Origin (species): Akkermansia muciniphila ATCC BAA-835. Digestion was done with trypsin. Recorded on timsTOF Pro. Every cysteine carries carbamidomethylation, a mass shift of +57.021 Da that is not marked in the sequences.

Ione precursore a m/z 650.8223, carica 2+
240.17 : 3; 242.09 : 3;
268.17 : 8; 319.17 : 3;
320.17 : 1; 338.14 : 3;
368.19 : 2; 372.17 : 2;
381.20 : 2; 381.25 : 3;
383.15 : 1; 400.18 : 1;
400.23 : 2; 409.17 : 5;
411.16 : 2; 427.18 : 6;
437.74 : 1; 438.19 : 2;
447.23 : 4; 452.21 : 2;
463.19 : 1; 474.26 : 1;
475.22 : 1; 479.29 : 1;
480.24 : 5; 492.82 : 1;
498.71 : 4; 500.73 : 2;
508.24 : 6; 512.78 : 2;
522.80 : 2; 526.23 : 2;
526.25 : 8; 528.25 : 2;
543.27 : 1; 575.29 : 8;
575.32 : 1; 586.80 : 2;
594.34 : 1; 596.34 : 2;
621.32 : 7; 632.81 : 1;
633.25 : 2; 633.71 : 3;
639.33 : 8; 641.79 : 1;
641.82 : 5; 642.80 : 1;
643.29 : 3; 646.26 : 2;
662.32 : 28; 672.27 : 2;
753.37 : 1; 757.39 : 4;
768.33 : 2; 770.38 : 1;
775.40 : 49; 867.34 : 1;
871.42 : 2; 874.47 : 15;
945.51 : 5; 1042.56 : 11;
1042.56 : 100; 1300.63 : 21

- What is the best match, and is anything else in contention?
  - EEPAVLSQQSGR | 0.90

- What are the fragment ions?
  268.17 int PAV, 319.17 y(3), 338.14 b(3)-18, 381.25 int PAVL, 409.17 b(4)-18, 427.18 b(4), 437.74 y(8)(2+), 447.23 y(4), 508.24 b(5)-18, 512.78 y(10)-18(2+), 526.25 b(5), 575.29 y(5), 596.34 int PAVLSQ, 621.32 b(6)-18, 639.33 b(6), 641.82 precursor-18(2+), 662.32 y(6), 757.39 y(7)-18, 775.40 y(7), 874.47 y(8), 945.51 y(9), 1042.56 y(10)

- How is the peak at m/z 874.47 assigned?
  That's y(8) at m/z 874.47, in other words the last 8 residues (VLSQQSGR), charge 1+.

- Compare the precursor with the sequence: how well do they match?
  The expected m/z is 650.8282, making the error -9.1 ppm.

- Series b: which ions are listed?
  b4, b5 and b6.

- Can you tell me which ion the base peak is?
  At m/z 1042.56: y(10), corresponding to the last 10 residues (PAVLSQQSGR), charge 1+.